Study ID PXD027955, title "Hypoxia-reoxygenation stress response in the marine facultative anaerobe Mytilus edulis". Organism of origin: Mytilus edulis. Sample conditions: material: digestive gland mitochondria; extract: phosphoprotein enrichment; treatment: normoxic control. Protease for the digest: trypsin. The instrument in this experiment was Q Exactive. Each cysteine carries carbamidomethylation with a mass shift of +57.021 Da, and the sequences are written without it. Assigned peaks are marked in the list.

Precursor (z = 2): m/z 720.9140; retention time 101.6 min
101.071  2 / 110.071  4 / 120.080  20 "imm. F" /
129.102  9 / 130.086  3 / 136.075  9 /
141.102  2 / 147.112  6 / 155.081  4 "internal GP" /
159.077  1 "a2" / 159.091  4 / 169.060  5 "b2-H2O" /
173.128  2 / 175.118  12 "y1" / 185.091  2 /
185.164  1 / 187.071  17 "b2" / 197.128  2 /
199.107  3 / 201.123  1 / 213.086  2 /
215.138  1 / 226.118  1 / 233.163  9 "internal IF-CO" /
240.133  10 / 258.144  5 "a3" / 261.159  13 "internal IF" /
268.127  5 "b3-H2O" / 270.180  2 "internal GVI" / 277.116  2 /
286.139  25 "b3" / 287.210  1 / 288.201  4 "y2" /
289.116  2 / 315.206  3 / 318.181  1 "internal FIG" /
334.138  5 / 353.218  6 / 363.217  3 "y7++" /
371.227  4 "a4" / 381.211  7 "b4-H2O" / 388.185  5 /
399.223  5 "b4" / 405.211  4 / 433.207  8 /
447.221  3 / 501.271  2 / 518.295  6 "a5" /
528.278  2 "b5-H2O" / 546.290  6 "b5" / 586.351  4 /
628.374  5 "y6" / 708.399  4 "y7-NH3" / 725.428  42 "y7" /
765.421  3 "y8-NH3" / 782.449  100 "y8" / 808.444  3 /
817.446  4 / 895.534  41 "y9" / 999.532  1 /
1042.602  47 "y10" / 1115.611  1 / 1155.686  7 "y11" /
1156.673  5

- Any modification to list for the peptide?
  The answer is no.

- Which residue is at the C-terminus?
  Arginine, symbol R.

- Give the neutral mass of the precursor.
  Using (m/z − 1.00728) × 2, the mass is 1439.813 Da.

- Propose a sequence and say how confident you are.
  - EGVIFIGPPATAIR, probability 99%

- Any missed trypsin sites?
  No missed cleavages.